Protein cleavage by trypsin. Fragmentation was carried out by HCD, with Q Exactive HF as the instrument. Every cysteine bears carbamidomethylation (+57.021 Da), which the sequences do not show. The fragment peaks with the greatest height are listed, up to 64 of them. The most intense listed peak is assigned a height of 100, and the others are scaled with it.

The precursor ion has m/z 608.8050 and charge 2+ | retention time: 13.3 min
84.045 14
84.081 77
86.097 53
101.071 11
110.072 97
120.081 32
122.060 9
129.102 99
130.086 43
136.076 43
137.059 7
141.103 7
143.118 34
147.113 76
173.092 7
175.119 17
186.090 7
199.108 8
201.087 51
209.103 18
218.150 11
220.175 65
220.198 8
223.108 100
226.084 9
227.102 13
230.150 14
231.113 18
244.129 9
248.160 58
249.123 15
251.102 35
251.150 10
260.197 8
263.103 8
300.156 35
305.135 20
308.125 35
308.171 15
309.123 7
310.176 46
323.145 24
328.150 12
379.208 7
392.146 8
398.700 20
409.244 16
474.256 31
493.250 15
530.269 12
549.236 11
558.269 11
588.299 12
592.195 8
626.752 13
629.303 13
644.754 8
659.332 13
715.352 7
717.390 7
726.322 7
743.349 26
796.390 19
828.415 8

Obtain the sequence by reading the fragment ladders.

Precursor: m/z 608.8050; charge: 2+; neutral mass: 1215.595 Da.

y series read C-terminus first; origin at water plus a proton (19.018):
y1 147.113: +128.095 = K
y2 248.160: +101.047 = T
y4 474.256: +226.096 = maybe E + P; order not shown
y5 588.299: +114.043 = N
y6 659.332: +71.033 = A
y7 796.390: +137.058 = H
From: last y ion; to: whole peptide (MH+); difference: 420.21 = an unassigned stretch

b ladder from the N-terminus, baseline proton = 1.007:
b2 251.102: +250.095 = maybe S + Y; order not shown
b3 308.125: +57.023 = G
b5 558.269: +250.144 = maybe H + L/I; order not shown
b6 629.303: +71.034 = A
b7 743.349: +114.046 = N

Across the two ladders, b 308.125 to the complement of y 796.390: 113.09 = L/I

Together the steps give (250.095 Da)GLHAN(226.096 Da)TK, with each open stretch written as its mass. L is written for L/I.

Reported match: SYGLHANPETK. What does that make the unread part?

- SY: calculated 250.095, observed 250.095
- PE: calculated 226.095, observed 226.096
Total: 1215.588 Da calculated, 1215.595 Da from the precursor.

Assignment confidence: 99%
Identified fragments: immonium E-18 84.045; immonium K-17 84.081; immonium L/I 86.097; immonium H 110.072; y1-18 129.102; y1-17 130.086; immonium Y 136.076; y1 147.113; PE-28 internal 199.108; HA internal 209.103; a2 223.108; PE internal 227.102; y2-18 230.150; y2 248.160; b2 251.102; LH internal 251.150; b3 308.125; GLH internal 308.171; HAN internal 323.145; PET internal 328.150; GLHA internal 379.208; y7^2+ 398.700; y4 474.256; a5 530.269; b5 558.269; y5 588.299; b6 629.303; y6 659.332; a7 715.352; b7-17 726.322; b7 743.349; y7 796.390